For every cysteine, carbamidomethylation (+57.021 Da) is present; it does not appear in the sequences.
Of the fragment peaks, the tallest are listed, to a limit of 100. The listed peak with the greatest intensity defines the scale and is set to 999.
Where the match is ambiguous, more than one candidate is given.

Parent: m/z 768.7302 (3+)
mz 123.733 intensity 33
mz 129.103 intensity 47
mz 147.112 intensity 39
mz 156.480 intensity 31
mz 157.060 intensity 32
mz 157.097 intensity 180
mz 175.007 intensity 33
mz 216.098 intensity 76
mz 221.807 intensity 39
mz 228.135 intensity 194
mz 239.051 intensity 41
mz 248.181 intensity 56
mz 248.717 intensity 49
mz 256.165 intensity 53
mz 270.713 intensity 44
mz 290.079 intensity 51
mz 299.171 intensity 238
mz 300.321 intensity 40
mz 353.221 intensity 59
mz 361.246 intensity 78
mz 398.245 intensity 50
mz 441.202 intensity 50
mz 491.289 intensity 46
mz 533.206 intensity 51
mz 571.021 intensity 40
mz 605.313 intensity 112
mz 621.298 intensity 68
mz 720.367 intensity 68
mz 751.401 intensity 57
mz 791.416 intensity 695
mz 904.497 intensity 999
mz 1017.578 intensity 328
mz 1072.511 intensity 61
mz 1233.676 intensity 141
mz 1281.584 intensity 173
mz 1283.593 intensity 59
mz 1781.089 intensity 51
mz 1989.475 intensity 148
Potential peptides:
1. INAVTAACEAASQILSVDETIK (90%)
Calculated mass: 2303.1679 Da | Precursor mass error: +0.4 ppm | Explained intensity: 64% | Source protein: T-complex protein 1 subunit eta (LOC113507248, A0A7E5WZQ1) | Species: Trichoplusia ni | Stretches of unproven order: I1-N2, T5-A11, S12-Q13, S16-V17, D18-E19, T20-I21
Annotation:
- y8, 904.497
- y7, 791.416
- y9, 1017.578
- b3, 299.171
- b2, 228.135
- y5, 605.313
- y3, 361.246
- SQ internal, 216.098
- b11, 1072.511
- CE internal, 290.079
- b4, 398.245
- y1-H2O, 129.103
- y1, 147.112

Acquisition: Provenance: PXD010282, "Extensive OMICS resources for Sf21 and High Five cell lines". Species in the dataset: Spodoptera frugiperda and Trichoplusia ni. Cleavage enzyme: trypsin. Fragment peaks have been charge-reduced to 1+ wherever their charge could be determined.